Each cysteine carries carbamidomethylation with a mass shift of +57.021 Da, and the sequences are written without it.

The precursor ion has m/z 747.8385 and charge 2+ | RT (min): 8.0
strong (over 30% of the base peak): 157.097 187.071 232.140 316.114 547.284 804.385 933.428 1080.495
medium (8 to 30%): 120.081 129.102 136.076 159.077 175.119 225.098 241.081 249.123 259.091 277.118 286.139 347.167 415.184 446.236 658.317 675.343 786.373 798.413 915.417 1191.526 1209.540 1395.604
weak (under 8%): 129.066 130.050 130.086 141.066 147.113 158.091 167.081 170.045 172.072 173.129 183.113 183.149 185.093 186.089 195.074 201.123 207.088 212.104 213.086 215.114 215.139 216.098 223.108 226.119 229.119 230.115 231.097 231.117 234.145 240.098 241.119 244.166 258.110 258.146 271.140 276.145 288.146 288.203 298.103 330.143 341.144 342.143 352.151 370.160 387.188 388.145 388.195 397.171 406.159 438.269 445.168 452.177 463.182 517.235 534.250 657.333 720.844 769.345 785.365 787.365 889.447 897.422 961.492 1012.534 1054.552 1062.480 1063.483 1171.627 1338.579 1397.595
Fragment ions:
  175.12 y1 +R
  232.14 y2 +G
  347.17 y3 +D
  446.24 y4 +V
  547.28 y5 +T
  675.34 y6 +Q
  804.39 y7 +E
  933.43 y8 +E
  1080.50 y9 +F
  1209.54 y10 +E
  1338.58 y11 +E
  1395.60 y12 +G
  157.10 b2 +VG
  286.14 b3 +E
  415.18 b4 +E
  158.09 y1-NH3
  215.11 y2-NH3
  330.14 y3-NH3
  657.33 y6-H2O
  658.32 y6-NH3
  786.37 y7-H2O
  787.37 y7-NH3
  915.42 y8-H2O
  1062.48 y9-H2O
  1191.53 y10-H2O
  397.17 b4-H2O
  129.10 a2
  258.15 a3
  387.19 a4
  159.08 int(GE-CO)
  173.13 int(TV-CO)
  183.11 int(TV-H2O)
  187.07 int(GE)
  201.12 int(TV)
  212.10 int(QT-H2O)
  230.12 int(QT)
  231.10 int(EE-CO)
  240.10 int(EQ-H2O)
  241.08 int(EE-H2O)
  249.12 int(EF-CO)
  258.11 int(EQ)
  259.09 int(EE)
  277.12 int(EF)
  298.10 int(GEE-H2O)
  316.11 int(GEE)
  406.16 int(EEF)
  463.18 int(GEEF)
  120.08 immonium F
  1063.48 y9-H2O 13C
Proposed peptides:
1. VGEEFEEQTVDGR | 0.99
Elemental formula: C62H95N17O26
Monoisotopic mass: 1493.6634 Da
Share of listed intensity explained: 78%
Bonds covered: 12 of 12
Taxon: Homo sapiens
Residues the ladder does not order: none

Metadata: This one is from Homo sapiens. Sample conditions: strain: MDA-MB-468; material: cell lysate; extract: anti-Flag immunopurification, on-bead digest. Proteins were subjected to digestion with trypsin. The mass spectrometer used was Q Exactive Plus, with HCD as the fragmentation method.